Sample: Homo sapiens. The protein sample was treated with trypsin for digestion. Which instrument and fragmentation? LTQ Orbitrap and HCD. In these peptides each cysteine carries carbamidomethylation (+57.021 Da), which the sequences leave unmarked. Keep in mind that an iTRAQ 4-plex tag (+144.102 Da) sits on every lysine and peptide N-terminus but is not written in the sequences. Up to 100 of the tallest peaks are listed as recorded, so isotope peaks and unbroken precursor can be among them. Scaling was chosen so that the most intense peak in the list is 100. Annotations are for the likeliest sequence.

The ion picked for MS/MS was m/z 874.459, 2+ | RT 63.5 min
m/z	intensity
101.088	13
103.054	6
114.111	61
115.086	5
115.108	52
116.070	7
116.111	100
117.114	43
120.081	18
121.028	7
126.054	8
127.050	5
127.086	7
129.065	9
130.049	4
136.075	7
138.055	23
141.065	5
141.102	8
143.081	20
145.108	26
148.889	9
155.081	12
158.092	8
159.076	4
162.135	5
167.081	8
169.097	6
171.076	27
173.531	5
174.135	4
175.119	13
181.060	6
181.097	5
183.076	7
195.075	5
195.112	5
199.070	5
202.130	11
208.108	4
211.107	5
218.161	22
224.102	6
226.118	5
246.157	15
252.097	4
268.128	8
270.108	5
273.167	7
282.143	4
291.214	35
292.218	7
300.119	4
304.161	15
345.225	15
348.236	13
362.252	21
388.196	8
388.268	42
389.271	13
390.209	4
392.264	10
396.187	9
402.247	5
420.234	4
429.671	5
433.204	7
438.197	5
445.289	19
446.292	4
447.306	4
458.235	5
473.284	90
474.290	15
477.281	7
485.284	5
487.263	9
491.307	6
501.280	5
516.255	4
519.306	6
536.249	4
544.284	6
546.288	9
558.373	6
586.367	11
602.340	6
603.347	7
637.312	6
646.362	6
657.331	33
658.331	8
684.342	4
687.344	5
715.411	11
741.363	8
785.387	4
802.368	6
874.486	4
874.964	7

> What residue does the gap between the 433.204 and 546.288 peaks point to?
The step is 113.084; leucine or isoleucine (L/I) has residue mass 113.084 and matches it.

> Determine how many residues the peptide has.
It contains 14 residues.

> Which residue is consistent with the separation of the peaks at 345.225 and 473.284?
The step is 128.059; glutamine (Q) has residue mass 128.059 and matches it.

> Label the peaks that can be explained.
175.119 y1, 304.161 y2, 433.204 y3, 546.288 y4, 246.157 b1, 345.225 b2, 473.284 b3, 586.367 b4, 715.411 b5, 158.092 y1-NH3, 218.161 a1, 445.289 a3, 558.373 a4, 145.108 whole tag, 114.111 tag reporter, 115.108 tag reporter, 116.111 tag reporter, 117.114 tag reporter, 446.292 a3 M+1, 474.290 b3 M+1

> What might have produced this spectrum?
{"TVQIEASTVEIEER": "99%"}

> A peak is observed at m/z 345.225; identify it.
It is b2 at m/z 345.225: the first 2 residues (TV), charge 1+.

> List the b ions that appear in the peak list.
b1, b2, b3, b4 and b5.